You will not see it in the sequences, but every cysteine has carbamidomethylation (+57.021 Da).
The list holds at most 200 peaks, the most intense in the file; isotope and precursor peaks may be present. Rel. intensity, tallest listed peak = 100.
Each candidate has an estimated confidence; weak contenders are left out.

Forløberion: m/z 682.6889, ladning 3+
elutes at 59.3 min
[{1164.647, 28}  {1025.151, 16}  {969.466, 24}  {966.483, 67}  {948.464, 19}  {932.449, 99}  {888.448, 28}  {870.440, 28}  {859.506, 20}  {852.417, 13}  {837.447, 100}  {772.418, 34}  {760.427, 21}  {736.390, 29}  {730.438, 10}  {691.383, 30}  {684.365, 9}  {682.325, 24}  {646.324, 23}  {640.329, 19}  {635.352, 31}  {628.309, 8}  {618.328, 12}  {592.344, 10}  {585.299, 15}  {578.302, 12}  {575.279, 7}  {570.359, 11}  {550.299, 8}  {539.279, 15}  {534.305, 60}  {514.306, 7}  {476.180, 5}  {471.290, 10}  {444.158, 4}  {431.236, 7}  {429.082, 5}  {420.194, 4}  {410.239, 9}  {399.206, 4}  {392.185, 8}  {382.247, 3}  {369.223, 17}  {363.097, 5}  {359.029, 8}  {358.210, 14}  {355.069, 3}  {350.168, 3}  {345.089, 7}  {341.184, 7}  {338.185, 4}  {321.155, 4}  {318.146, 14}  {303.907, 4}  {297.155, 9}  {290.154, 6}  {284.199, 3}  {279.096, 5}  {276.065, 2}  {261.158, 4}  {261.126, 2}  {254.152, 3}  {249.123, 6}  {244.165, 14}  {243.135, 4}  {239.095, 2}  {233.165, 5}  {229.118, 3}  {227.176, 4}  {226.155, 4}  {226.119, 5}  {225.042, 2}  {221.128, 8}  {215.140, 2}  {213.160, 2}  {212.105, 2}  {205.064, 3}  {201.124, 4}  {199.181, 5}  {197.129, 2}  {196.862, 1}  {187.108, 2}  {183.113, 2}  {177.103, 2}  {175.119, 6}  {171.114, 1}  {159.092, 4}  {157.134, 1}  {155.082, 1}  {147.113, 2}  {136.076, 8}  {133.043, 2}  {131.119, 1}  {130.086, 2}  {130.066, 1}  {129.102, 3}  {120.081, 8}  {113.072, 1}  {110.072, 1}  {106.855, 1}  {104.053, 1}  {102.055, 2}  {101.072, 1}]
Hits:
1. TFTPQALEILCDSVLNPK, 0.99
Mods: only the fixed ones; Formula: C91H148N22O29S; Share of listed intensity explained: 36%; Bond coverage: 12 of 17; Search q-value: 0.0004; Protein match: Mitochondrial-processing peptidase subunit alpha (PPAR00522_LOCUS2556, A0A7S0UQ24)
Matched peaks:
101.07,imm Q
102.06,imm E
120.08,imm F
129.10,y1-H2O
130.09,y1-NH3
133.04,imm C(cam)
147.11,y1
221.13,a2
226.16,y2-H2O
244.17,y2
249.12,b2
297.16,int PQA
341.18,y3-NH3
345.09,int CDS-H2O
350.17,b3
358.21,y3
363.10,int CDS
410.24,int PQAL
471.29,y4
476.18,int LCDS
539.28,int PQALE
570.36,y5
575.28,b5
618.33,a6
628.31,b6-H2O
646.32,b6
736.39,y13(2+)
772.42,y7
870.44,b8-H2O
888.45,b8
932.45,y8
Apparently also in the isolation window: M(+15.99)GLLFIYDLETTTPVYR [z=3] - y1 175.12, b2 205.06, b3 318.15, y4 534.31, b5 578.30, y5 635.35, b6 691.38, y7 837.45, y8 966.48

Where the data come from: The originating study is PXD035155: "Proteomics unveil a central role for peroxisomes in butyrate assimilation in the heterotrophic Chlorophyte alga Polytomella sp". The sample comes from Polytomella sp. SAG 198.80. Sample conditions: strain: SAG 198.80; material: cells; medium: HAP medium with acetate (1 gC/L); time: exponential growth phase. For digestion, trypsin was used. The instrument used was Q Exactive HF.